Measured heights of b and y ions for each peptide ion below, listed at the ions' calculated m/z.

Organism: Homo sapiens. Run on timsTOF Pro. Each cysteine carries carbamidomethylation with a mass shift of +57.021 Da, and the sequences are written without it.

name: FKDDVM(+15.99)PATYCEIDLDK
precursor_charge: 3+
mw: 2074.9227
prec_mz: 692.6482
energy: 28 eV
m_z: [375.224, 376.668, 425.194, 446.708, 460.713, 490.251, 506.225, 511.237, 528.239, 578.763, 592.768, 603.335, 605.293, 662.808, 732.377, 737.305, 752.328, 892.408, 920.418, 965.416, 1021.466, 1055.471, 1156.519, 1227.556, 1324.609]
rel_int: [53, 73, 71, 80, 68, 42, 33, 94, 50, 63, 53, 26, 18, 85, 43, 73, 89, 37, 25, 69, 66, 100, 39, 37, 15]
label: ["y(3)", "b(6)++", "b(7)++", "y(7)++", "b(8)++", "y(4)", "b(4)", "b(9)++", "y(8)++", "y(9)++", "b(10)++", "y(5)", "b(5)", "y(11)++", "y(6)", "b(12)++", "b(6)", "y(7)", "b(8)", "b(16)++", "b(9)", "y(8)", "y(9)", "y(10)", "y(11)"]

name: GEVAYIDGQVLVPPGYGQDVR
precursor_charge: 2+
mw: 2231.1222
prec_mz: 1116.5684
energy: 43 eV
m_z: [286.140, 517.273, 520.240, 574.294, 633.324, 737.358, 748.351, 794.379, 891.432, 933.431, 988.485, 1032.500, 1087.553, 1145.584, 1200.637, 1244.652, 1599.812]
rel_int: [36, 42, 68, 70, 100, 29, 36, 24, 18, 32, 98, 24, 28, 13, 23, 29, 39]
label: ["b(3)", "y(4)", "b(5)", "y(5)", "b(6)", "y(6)", "b(7)", "y(7)", "y(8)", "b(9)", "y(9)", "b(10)", "y(10)", "b(11)", "y(11)", "b(12)", "y(15)"]

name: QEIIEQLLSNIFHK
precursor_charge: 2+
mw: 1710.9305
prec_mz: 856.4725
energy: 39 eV
m_z: [258.108, 371.193, 431.240, 484.277, 544.324, 613.319, 658.367, 745.399, 858.483, 1099.626, 1341.753]
rel_int: [64, 53, 49, 52, 11, 100, 25, 63, 63, 14, 16]
label: ["b(2)", "b(3)", "y(3)", "b(4)", "y(4)", "b(5)", "y(5)", "y(6)", "y(7)", "y(9)", "y(11)"]

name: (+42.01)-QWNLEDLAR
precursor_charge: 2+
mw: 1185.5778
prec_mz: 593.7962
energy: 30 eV
m_z: [359.240, 474.267, 603.310, 716.394, 828.352, 1012.473]
rel_int: [8, 100, 51, 44, 64, 8]
label: ["y(3)", "y(4)", "y(5)", "y(6)", "b(6)", "b(8)"]

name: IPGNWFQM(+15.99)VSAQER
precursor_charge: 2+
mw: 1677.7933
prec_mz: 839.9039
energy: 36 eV
m_z: [382.208, 503.257, 568.288, 590.289, 689.358, 715.356, 836.393, 843.415, 964.452, 1111.520]
rel_int: [99, 42, 100, 91, 64, 9, 50, 55, 56, 35]
label: ["b(4)", "y(4)", "b(5)", "y(5)", "y(6)", "b(6)", "y(7)", "b(7)", "y(8)", "y(9)"]

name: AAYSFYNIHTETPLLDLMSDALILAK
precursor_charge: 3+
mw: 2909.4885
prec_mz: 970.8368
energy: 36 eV
m_z: [444.318, 557.402, 628.439, 649.296, 651.870, 703.309, 743.466, 756.939, 804.888, 817.352, 830.498, 861.430, 918.944, 961.539, 975.486, 1041.006, 1177.554, 1186.133, 1189.650, 1259.667, 1297.585, 1302.734, 1398.632]
rel_int: [65, 34, 35, 41, 52, 61, 65, 78, 59, 27, 79, 100, 7, 7, 36, 71, 32, 42, 71, 15, 48, 29, 54]
label: ["y(4)", "y(5)", "y(6)", "b(11)++", "y(12)++", "b(6)", "y(7)", "y(14)++", "b(14)++", "b(7)", "y(8)", "b(15)++", "b(16)++", "y(9)", "b(17)++", "b(18)++", "b(21)++", "y(21)++", "y(11)", "y(22)++", "b(11)", "y(12)", "b(12)"]

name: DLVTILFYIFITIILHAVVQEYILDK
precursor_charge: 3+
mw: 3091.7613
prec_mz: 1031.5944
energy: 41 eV
m_z: [229.118, 375.224, 429.234, 542.318, 655.403, 802.471, 934.548, 1177.646, 1221.706]
rel_int: [41, 58, 100, 60, 28, 25, 32, 32, 45]
label: ["b(2)", "y(3)", "b(4)", "b(5)", "b(6)", "b(7)", "y(16)++", "y(10)", "b(21)++"]

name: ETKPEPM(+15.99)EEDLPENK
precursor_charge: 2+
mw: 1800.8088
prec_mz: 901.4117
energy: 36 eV
m_z: [390.198, 487.251, 600.335, 844.405, 973.447]
rel_int: [59, 100, 34, 50, 39]
label: ["y(3)", "y(4)", "y(5)", "y(7)", "y(8)"]

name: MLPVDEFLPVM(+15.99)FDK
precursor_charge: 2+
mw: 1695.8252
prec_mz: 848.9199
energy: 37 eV
m_z: [245.132, 342.185, 409.208, 556.244, 685.323, 752.365, 832.391, 865.449, 945.475, 1012.517, 1141.560, 1256.587, 1452.708]
rel_int: [49, 75, 58, 70, 70, 100, 66, 22, 28, 70, 55, 22, 33]
label: ["b(2)", "b(3)", "y(3)", "y(4)", "b(6)", "y(6)", "b(7)", "y(7)", "b(8)", "y(8)", "y(9)", "y(10)", "y(12)"]

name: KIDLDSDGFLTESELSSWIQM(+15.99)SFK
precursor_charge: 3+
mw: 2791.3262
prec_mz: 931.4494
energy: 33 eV
m_z: [381.213, 470.297, 496.240, 521.755, 528.249, 565.271, 585.324, 603.306, 621.813, 656.307, 672.356, 686.334, 711.343, 729.850, 769.391, 775.865, 832.407, 844.405, 875.923, 919.439, 955.471, 991.473, 1003.482, 1042.503, 1060.996, 1069.020, 1104.557, 1129.535, 1162.025, 1205.605, 1242.619, 1250.083, 1371.661]
rel_int: [13, 89, 58, 39, 46, 100, 67, 42, 49, 95, 20, 37, 52, 52, 56, 23, 64, 36, 65, 60, 45, 28, 35, 36, 29, 50, 11, 43, 5, 21, 30, 26, 29]
label: ["y(3)", "b(4)", "b(9)++", "y(8)++", "y(4)", "y(9)++", "b(5)", "b(11)++", "y(10)++", "y(5)", "b(6)", "y(11)++", "b(13)++", "y(12)++", "y(6)", "b(14)++", "b(15)++", "b(8)", "b(16)++", "b(17)++", "y(7)", "b(9)", "y(17)++", "y(8)", "y(18)++", "b(19)++", "b(10)", "y(9)", "y(20)++", "b(11)", "y(10)", "b(22)++", "y(11)"]

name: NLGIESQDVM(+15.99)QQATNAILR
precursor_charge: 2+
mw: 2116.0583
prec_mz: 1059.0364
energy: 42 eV
m_z: [401.287, 527.282, 687.415, 1014.569, 1103.504]
rel_int: [50, 44, 100, 41, 61]
label: ["y(3)", "b(5)", "y(6)", "y(9)", "b(10)"]

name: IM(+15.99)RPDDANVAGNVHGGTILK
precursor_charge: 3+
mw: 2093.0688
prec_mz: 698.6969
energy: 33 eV
m_z: [260.197, 363.219, 372.671, 417.228, 465.211, 469.775, 498.285, 514.745, 531.350, 588.372, 675.878, 725.430, 744.334, 753.860, 815.372, 824.499, 839.431, 861.405, 917.947, 929.415, 938.542, 974.489, 995.563, 1028.483, 1066.600, 1099.520, 1156.542, 1165.669, 1270.584, 1369.653]
rel_int: [43, 63, 5, 25, 100, 58, 56, 64, 21, 66, 84, 68, 52, 49, 22, 41, 48, 37, 21, 23, 32, 43, 23, 40, 32, 32, 54, 70, 6, 18]
label: ["y(2)", "y(7)++", "b(6)++", "b(3)", "b(8)++", "y(9)++", "y(10)++", "b(9)++", "y(5)", "y(6)", "y(14)++", "y(7)", "b(6)", "b(14)++", "b(7)", "y(8)", "y(17)++", "b(17)++", "b(18)++", "b(8)", "y(9)", "b(19)++", "y(10)", "b(9)", "y(11)", "b(10)", "b(11)", "y(12)", "b(12)", "b(13)"]

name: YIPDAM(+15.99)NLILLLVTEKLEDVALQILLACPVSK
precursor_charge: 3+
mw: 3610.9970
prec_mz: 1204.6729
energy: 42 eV
m_z: [560.271, 590.297, 661.334, 774.418, 1113.624]
rel_int: [96, 44, 48, 50, 100]
label: ["b(5)", "y(5)", "y(6)", "y(7)", "y(20)++"]

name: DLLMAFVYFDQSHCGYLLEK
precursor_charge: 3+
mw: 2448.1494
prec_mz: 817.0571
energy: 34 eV
m_z: [342.202, 675.311, 691.348, 790.417, 830.377, 879.911, 882.439, 953.446, 988.964, 1054.484, 1111.026]
rel_int: [43, 100, 68, 36, 50, 33, 38, 86, 95, 40, 32]
label: ["b(3)", "y(11)++", "b(6)", "b(7)", "y(13)++", "y(14)++", "y(7)", "y(15)++", "y(16)++", "y(17)++", "y(18)++"]